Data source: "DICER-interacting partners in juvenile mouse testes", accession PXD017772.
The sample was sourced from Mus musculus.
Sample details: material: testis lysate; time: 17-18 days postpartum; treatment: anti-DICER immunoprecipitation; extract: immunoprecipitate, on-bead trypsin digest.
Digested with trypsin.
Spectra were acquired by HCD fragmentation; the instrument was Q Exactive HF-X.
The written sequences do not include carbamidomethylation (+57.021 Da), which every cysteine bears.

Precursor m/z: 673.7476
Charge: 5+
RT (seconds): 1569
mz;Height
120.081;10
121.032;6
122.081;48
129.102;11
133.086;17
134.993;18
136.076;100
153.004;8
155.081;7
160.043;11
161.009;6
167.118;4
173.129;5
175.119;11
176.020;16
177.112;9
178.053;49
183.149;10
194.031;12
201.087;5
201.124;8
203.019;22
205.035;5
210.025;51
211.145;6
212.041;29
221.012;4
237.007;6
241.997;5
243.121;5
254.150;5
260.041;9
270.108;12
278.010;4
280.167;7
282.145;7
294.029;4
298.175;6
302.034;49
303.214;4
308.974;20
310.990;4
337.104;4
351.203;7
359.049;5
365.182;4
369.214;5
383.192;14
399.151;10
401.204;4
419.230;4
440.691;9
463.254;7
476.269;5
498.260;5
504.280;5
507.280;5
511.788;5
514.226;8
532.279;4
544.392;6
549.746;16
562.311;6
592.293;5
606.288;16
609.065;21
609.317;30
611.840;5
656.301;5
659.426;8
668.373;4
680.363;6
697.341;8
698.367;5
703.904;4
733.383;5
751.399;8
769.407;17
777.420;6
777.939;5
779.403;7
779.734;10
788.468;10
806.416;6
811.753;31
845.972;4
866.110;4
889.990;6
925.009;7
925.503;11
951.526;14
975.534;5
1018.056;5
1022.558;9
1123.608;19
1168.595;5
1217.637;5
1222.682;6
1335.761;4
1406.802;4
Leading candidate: EAVTPLSAYPGDESVASHFALVTAYEDIKKR 0.99
Modifications: none | Chemical formula: C151H234N38O49 | Calculated monoisotopic mass: 3363.6987 Da | Error: +0.9 ppm | Explained intensity: 39% | Bonds covered: 21 of 30 | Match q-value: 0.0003 | Neutral mass: 3363.702 Da
Peak identities: [(120.081, "immonium F"), (136.076, "immonium Y"), (175.119, "y1+"), (201.087, "b2+"), (270.108, "internal PGD"), (280.167, "internal VTP-H2O"), (282.145, "b3-H2O+"), (298.175, "internal VTP"), (303.214, "y2+"), (369.214, "internal AVTP"), (383.192, "b4-H2O+"), (399.151, "internal PGDE"), (401.204, "b4+"), (476.269, "y7++"), (498.260, "b5+"), (511.788, "y8++"), (532.279, "internal PLSAY"), (544.392, "y4+"), (562.311, "y9++"), (611.840, "y10++"), (659.426, "y5+"), (668.373, "y11++"), (680.363, "b7-H2O+"), (698.367, "b7+"), (703.904, "y12++"), (751.399, "b8-H2O+"), (769.407, "b8+"), (779.403, "y21+++"), (779.734, "y21+++ M+1"), (788.468, "y6+"), (811.753, "y22+++"), (845.972, "y14++"), (866.110, "y23+++"), (925.009, "y16++"), (925.503, "y16++ M+1"), (951.526, "y7+"), (1018.056, "y18++"), (1022.558, "y8+"), (1123.608, "y9+"), (1168.595, "y21++"), (1222.682, "y10+"), (1335.761, "y11+"), (1406.802, "y12+")]